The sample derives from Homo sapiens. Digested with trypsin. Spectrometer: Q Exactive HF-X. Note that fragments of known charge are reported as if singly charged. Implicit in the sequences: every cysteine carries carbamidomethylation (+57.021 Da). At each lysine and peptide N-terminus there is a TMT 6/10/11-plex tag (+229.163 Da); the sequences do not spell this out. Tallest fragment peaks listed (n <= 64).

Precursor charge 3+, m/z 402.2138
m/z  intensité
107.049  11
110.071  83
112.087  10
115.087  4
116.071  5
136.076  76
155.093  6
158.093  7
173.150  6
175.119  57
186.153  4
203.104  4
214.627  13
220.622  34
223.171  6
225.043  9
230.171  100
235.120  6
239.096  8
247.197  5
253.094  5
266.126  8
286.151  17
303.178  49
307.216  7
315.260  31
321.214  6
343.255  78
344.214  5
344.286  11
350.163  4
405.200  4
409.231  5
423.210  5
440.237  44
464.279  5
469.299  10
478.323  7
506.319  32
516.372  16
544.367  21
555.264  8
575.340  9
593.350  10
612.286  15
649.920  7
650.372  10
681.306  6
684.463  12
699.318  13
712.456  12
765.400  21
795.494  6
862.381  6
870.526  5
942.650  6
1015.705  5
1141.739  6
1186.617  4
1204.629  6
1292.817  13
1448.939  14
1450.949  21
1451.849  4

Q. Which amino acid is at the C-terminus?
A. It is arginine (R).

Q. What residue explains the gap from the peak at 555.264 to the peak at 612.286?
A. gap=57.022; residue=glycine (G); residue mass=57.021

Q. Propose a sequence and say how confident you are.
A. LYSGDHQR
ID confidence: near certain

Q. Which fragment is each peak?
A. intact tag 230.171 | immonium H 110.071 | b1+ 343.255 | immonium Y 136.076 | y1+ 175.119 | y2+ 303.178 | y3+ 440.237 | y3++ 220.622 | b2+ 506.319 | a1+ 315.260 | b5+ 765.400 | y2-NH3+ 286.151 | y5+ 612.286 | y6+ 699.318 | b4+ 650.372 | immonium R-NH3 112.087 | b3+ 593.350 | b3-H2O+ 575.340 | int HQ 266.126 | y4+ 555.264 | a2+ 478.323 | y1-NH3+ 158.093 | y7+ 862.381 | p+ 1204.629 | y6-H2O+ 681.306 | int DH 253.094 | y3-NH3+ 423.210 | y6++ 350.163

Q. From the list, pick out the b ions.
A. b1, b2, b3, b4 and b5.

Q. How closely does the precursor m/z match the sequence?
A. Expected m/z 402.2139; deviation -0.3 ppm.

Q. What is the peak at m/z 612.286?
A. mz=612.286; ion=y5+; description=the last 5 residues (GDHQR), charge 1+